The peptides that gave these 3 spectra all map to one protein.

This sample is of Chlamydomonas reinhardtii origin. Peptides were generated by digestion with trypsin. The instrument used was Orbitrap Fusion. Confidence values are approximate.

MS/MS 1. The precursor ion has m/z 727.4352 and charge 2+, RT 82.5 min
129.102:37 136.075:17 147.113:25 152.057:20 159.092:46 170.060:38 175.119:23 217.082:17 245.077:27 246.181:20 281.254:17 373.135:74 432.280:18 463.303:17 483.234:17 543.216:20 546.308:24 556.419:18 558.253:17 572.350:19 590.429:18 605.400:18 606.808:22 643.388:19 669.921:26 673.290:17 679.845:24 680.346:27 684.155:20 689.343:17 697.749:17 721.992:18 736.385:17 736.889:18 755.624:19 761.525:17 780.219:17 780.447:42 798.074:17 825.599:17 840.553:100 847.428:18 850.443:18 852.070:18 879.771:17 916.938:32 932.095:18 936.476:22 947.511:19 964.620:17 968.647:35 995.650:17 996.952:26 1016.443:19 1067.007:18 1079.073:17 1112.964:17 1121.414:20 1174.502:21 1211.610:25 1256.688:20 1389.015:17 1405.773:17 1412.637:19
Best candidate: DEQLKPVVLSVVK (confidence 0.99)
Matched peaks:
840.55  y(8)
373.14  b(3)
129.10  y(1)-H2O
968.65  y(9)
245.08  b(2)
669.92  y(12)++
147.11  y(1)
546.31  b(10)-H2O++
246.18  y(2)
432.28  y(4)
605.40  y(11)++
217.08  a(2)

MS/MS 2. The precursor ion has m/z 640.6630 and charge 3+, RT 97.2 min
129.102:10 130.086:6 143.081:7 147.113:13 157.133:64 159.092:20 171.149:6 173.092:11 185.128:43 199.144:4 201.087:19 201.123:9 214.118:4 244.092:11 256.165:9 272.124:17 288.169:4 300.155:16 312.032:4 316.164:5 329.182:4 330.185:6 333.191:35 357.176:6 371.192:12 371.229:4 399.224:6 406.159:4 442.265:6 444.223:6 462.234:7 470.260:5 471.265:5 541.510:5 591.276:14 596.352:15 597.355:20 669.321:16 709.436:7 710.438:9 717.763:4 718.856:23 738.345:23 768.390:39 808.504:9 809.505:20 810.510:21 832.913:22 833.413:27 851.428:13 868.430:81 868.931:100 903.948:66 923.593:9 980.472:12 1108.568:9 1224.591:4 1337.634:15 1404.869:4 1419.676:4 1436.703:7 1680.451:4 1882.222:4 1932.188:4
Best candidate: IAAEVVNDKELFEEWK (confidence 0.99)
Matched peaks:
868.93  y(14)++ isotope
868.43  y(14)++
903.95  y(15)++
157.13  a(2)
185.13  b(2)
768.39  y(12)++
333.19  y(2)
833.41  y(6)-H2O
738.35  y(5)
718.86  y(11)++
832.91  y(13)++
159.09  imm W
201.09  internal AE
272.12  internal AAE
300.16  internal AEV
669.32  y(10)++
1337.63  y(10)
591.28  y(4)
851.43  y(6)
147.11  y(1)
371.19  internal AAEV
980.47  y(7)
173.09  internal AE-CO
129.10  y(1)-H2O
1108.57  y(8)
256.17  b(3)
462.23  y(3)
143.08  internal AA
1436.70  y(11)
171.15  internal VV-CO
130.09  y(1)-NH3
444.22  y(3)-H2O
399.22  internal AEVV
316.16  y(2)-NH3
1419.68  y(11)-NH3
371.23  internal KEL
214.12  internal VN
199.14  internal VV
406.16  internal FEE

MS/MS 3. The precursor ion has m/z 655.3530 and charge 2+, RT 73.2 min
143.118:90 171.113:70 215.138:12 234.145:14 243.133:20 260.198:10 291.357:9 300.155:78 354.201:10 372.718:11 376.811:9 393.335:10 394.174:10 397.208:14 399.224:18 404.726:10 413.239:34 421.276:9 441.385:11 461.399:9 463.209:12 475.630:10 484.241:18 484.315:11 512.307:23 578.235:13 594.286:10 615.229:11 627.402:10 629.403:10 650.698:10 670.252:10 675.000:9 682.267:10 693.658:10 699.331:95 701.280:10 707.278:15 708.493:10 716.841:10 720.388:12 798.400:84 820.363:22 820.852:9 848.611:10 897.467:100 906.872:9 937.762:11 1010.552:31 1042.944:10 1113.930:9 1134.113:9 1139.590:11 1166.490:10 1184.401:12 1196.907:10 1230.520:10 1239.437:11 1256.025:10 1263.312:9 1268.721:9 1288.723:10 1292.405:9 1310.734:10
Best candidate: GLEIVVSQSYSK (confidence 0.99)
Matched peaks:
897.47  y(8)
699.33  y(6)
143.12  a(2)
798.40  y(7)
300.16  b(3)
171.11  b(2)
413.24  b(4)
1010.55  y(9)
512.31  b(5)
243.13  internal LE
484.24  y(4)
397.21  y(3)
234.15  y(2)
215.14  internal LE-CO
1139.59  y(10)
484.32  a(5)
594.29  y(5)-H2O

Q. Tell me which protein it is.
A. Aspartate aminotransferase (CHLRE_02g097900v5, A8I263).

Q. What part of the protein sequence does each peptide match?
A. DEQLKPVVLSVVK (66-78), GLEIVVSQSYSK (264-275), IAAEVVNDKELFEEWK (322-337).

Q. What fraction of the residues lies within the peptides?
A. 41 of 428 residues, which is 10%.